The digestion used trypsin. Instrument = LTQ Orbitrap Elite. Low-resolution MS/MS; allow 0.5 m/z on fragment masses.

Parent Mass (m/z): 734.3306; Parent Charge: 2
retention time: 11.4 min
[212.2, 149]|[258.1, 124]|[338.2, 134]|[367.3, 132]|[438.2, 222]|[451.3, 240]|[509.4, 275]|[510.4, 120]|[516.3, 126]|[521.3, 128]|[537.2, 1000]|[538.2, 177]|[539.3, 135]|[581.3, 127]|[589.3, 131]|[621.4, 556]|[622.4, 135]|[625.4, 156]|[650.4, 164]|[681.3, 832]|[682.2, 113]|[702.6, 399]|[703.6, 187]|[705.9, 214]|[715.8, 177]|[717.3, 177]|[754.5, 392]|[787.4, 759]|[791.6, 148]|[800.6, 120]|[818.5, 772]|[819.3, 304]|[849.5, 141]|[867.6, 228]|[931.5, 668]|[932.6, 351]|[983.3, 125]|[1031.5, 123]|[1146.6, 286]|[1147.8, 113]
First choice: (-17.03)-QDPNVLHTEEM(+15.99)R
Assignment confidence: 99%
Formula: C60H94N18O23S | Calculated mass: 1466.6460 Da | Mass error: +0.4 ppm | Explained intensity: 63% | Backbone bonds with an ion: 7 of 11 | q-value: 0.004 | Residues whose order the peaks leave open: Q1-D2, P3-N4, T8-E9, M11-R12
Explained peaks: b_5 537.2, y_5 681.3, y_6 818.5, b_7 787.4, y_7 931.5, y_10 2+ 621.4, y_7 M+1 932.6, y_6 M+1 819.3, b_10 1146.6, b_9 2+ or a_5 509.4, y_3 451.3, b_4 438.2, b_5 M+1 538.2, b_6 650.4, y_5 M+1 682.2, b_10 M+1 1147.8